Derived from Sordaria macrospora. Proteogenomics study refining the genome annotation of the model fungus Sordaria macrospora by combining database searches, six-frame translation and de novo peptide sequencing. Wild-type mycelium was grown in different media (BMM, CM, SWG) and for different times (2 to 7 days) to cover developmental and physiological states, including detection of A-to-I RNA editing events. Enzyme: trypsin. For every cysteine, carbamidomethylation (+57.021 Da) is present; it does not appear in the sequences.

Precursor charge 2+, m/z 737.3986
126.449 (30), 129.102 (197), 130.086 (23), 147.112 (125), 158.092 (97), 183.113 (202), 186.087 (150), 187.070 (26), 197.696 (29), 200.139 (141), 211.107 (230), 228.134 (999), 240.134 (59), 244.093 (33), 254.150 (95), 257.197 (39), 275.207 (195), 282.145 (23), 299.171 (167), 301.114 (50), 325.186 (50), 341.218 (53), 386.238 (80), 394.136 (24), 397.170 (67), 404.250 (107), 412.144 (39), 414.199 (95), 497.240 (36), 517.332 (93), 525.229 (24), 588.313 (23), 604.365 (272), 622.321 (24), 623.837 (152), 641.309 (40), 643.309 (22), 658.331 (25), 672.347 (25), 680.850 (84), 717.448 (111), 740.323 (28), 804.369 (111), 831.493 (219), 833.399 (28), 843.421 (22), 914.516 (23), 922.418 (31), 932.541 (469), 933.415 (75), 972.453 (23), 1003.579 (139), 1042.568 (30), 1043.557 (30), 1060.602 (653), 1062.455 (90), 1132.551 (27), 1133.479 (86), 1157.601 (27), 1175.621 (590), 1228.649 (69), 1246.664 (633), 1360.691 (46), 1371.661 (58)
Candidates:
1. LNADGATNLSLEKK, probability 99%
Chemical formula: C62H108N18O23
Calculated mass: 1472.7835 Da
Bond coverage: 13 of 13
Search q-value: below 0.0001
Protein's organism: Sordaria macrospora
Measured neutral mass: 1472.783 Da
Residues whose order the peaks leave open: none
Peak identities: y1-H2O = 129.102, y1-NH3 = 130.086, y1 = 147.112, int(NA-CO) = 158.092, int(NA) = 186.087, int(AD) = 187.070, a2 = 200.139, b2-NH3 = 211.107, b2 = 228.134, int(ADG) = 244.093, y2-H2O = 257.197, y2 = 275.207, b3-NH3 = 282.145, b3 = 299.171, int(NAD) = 301.114, y3-H2O = 386.238, b4-NH3 = 397.170, y3 = 404.250, b4 = 414.199, y4 = 517.332, b6-NH3 = 525.229, y11++ = 588.313, y5 = 604.365, y12++ = 623.837, b7 = 643.309, y13-NH3++ = 672.347, y13++ = 680.850, y6 = 717.448, b8-NH3 = 740.323, y7 = 831.493, y8-H2O = 914.516, y8 = 932.541, y9 = 1003.579, y10-NH3 = 1043.557, y10 = 1060.602, y11-H2O = 1157.601, y11 = 1175.621, y12-H2O = 1228.649, y12 = 1246.664, y13 = 1360.691